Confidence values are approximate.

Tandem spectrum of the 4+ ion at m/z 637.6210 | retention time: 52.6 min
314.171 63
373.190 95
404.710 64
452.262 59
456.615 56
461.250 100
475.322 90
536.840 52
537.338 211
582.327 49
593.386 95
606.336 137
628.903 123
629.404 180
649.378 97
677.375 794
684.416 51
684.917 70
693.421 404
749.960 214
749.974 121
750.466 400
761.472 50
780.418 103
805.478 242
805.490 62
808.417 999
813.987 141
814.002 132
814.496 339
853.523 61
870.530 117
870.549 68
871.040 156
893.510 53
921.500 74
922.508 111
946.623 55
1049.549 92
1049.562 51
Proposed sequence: [-17.0265]-QLRAPGAMLQIEALQEVLKKLKS - confident
PTMs: cyclisation to pyroglutamate on the N-terminus
Molecular formula: C114H199N31O32S
Share of listed intensity explained: 69%
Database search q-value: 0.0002
Source protein: Cocaine- and amphetamine-regulated transcript protein (Cartpt, P56388)
Species: Mus musculus
Neutral mass: 2546.455 Da
Fragment annotation: 314.171 [internal-IEA], 373.190 [internal-MLQ], 404.710 [b8²⁺], 452.262 [b4], 461.250 [b9²⁺], 475.322 [y4], 536.840 [y9²⁺], 593.386 [y10²⁺], 606.336 [b6], 628.903 [y11²⁺], 629.404 [y11²⁺ 13C], 649.378 [a7], 677.375 [b7], 684.416 [y12-H2O²⁺], 684.917 [y12-NH3²⁺], 693.421 [y12²⁺], 749.960 [y13²⁺], 780.418 [a8], 805.478 [y14-NH3²⁺], 808.417 [b8], 813.987 [y14²⁺], 870.530 [y15²⁺], 921.500 [b9], 1049.562 [b10]

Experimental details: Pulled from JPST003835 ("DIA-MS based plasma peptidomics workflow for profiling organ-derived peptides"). Taxonomy: Mus musculus. Sample details: material: cerebellum; extract: endogenous peptide extract. Measurement was carried out with no protease digestion. Acquisition was done on timsTOF HT.